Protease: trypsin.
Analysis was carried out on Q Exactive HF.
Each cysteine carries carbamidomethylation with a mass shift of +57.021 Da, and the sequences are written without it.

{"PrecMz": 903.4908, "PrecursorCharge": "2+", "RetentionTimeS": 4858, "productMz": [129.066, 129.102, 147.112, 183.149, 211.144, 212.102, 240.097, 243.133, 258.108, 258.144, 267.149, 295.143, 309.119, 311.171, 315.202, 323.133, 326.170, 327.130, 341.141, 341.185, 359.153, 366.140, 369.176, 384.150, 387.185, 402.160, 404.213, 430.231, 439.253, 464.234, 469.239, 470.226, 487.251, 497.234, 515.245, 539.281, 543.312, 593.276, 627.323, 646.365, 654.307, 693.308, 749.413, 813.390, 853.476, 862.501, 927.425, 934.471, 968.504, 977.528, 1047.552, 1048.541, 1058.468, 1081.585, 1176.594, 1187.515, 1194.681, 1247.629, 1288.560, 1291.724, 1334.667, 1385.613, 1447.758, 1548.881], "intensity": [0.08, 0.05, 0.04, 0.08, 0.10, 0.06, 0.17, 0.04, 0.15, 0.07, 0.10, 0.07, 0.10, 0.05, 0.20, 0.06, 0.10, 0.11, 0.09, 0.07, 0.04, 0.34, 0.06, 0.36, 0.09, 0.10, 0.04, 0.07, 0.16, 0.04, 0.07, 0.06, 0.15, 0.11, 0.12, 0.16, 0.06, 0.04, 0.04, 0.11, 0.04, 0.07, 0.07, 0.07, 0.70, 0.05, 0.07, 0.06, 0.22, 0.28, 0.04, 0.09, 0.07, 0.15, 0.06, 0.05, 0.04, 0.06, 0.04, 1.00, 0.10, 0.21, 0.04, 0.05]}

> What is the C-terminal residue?
K (lysine).

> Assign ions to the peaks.
147.112: y1 +K; 315.202: y3 +PA; 430.231: y4 +D; 543.312: y5 +I; 853.476: y8 +PNV; 968.504: y9 +D; 1081.585: y10 +I; 1194.681: y11 +L; 1291.724: y12 +P; 646.365: y12²⁺; 258.108: b2 +EQ; 402.160: b4 +SG; 515.245: b5 +L; 129.102: y1-H2O; 240.097: b2-H2O; 327.130: b3-H2O; 384.150: b4-H2O; 497.234: b5-H2O; 487.251: a5; 183.149: int. LP-CO; 211.144: int. LP; 212.102: int. PN; 258.144: int. SGL; 311.171: int. PNV; 326.170: int. IDP; 439.253: int. PLID; 539.281: int. PNVID

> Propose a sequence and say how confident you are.
EQSGLPLIDPNVIDPAK (confidence 90%)